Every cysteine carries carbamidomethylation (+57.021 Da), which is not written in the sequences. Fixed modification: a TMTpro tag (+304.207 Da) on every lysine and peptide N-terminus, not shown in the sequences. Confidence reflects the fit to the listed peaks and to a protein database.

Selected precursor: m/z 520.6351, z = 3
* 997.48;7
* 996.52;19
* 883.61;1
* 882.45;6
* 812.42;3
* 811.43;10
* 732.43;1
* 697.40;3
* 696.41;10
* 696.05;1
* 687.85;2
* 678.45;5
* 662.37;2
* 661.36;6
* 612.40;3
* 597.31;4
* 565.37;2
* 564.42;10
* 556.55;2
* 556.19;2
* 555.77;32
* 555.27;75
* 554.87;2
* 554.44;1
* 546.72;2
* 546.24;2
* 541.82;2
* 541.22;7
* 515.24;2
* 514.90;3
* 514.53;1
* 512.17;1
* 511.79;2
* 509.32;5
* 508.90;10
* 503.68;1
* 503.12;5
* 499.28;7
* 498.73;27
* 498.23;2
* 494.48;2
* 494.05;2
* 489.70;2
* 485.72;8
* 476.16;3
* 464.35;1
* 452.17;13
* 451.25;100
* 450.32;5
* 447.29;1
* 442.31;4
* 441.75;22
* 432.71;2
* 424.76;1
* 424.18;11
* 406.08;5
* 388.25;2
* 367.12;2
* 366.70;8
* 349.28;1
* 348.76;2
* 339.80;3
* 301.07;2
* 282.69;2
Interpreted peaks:
282.69 → y(2)++
424.18 → y(5)-NH3++ or y(5)-H2O++
441.75 → b(5)++
451.25 → y(1)
452.17 → y(1) M+1
498.73 → b(6)++
555.27 → b(7)++
564.42 → y(2)
565.37 → y(2) M+1
597.31 → b(2)
678.45 → y(3)
696.41 → b(3)
697.40 → b(3) M+1
811.43 → b(4)
812.42 → b(4) M+1
882.45 → b(5)
883.61 → b(5) M+1
996.52 → b(6)
997.48 → b(6) M+1
Interpretation: EYVDANIK
P(correct): 80%
Could also be: EYVDANLK, 15%
Mass alone cannot separate the I and L versions.
Neutral mass: 1558.883 Da

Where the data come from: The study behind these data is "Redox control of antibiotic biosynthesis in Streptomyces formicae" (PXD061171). The material is from Streptomyces formicae. The protease here was trypsin. The mass spectrometer used was Orbitrap Eclipse, with CID as the fragmentation method. Expect fragment mass errors of up to 0.5 m/z.